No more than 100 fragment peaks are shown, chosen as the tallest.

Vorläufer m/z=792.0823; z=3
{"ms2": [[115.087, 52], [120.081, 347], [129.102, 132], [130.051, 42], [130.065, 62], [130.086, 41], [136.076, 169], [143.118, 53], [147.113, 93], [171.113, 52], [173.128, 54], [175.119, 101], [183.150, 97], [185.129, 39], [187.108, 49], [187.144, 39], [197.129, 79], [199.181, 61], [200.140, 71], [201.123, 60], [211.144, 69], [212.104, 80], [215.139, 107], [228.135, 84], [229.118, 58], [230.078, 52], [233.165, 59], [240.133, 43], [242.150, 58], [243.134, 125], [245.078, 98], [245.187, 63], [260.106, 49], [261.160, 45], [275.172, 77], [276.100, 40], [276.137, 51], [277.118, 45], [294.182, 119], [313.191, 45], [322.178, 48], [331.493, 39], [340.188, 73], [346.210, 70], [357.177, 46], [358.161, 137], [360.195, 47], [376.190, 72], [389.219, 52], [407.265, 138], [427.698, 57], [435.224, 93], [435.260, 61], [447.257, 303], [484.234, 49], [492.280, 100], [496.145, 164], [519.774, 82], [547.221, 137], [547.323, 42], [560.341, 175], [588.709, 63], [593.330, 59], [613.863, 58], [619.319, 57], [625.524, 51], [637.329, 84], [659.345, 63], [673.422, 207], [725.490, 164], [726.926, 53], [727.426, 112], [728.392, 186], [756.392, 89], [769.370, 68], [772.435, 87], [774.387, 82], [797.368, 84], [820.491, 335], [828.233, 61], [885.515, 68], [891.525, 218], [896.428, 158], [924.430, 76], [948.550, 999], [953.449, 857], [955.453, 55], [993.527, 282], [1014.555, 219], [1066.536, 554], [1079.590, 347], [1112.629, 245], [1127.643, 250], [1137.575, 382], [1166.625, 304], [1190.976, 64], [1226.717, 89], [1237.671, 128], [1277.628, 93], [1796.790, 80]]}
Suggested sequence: ADVHTIC[Carbamidomethyl]VGLAASMGAFLLTAGAK (0.99)
Mods: carbamidomethylation on C7 | Precursor error: +2.8 ppm | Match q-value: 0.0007
Peaks accounted for: imm. F = 120.081 | y1-H2O = 129.102 | y1-NH3 = 130.086 | internal GL-CO = 143.118 | y1 = 147.113 | internal GL = 171.113 | internal LA = 185.129 | internal TI-CO = 187.144 | internal TI-H2O = 197.129 | y2-H2O = 200.140 | y2-NH3 = 201.123 | b4^2 = 212.104 | internal TI = 215.139 | internal FL-CO = 233.165 | internal GLA = 242.150 | internal C[Carbamidomethyl]V = 260.106 | internal FL = 261.160 | y3 = 275.172 | internal SMG = 276.100 | internal GAF = 276.137 | y4 = 346.210 | internal GAFL = 389.219 | y5 = 447.257 | y6 = 560.341 | b6-H2O = 619.319 | b6 = 637.329 | y7 = 673.422 | a7 = 769.370 | b7 = 797.368 | y8 = 820.491 | y9 = 891.525 | b8 = 896.428 | y10 = 948.550 | b9 = 953.449 | b10 = 1066.536 | y11 = 1079.590 | b11 = 1137.575 | y12 = 1166.625 | y13 = 1237.671 | b13-H2O = 1277.628

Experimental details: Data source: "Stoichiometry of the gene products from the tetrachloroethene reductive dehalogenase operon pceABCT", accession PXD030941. Digestion protease: trypsin. For these measurements the instrument was Orbitrap Exploris 480.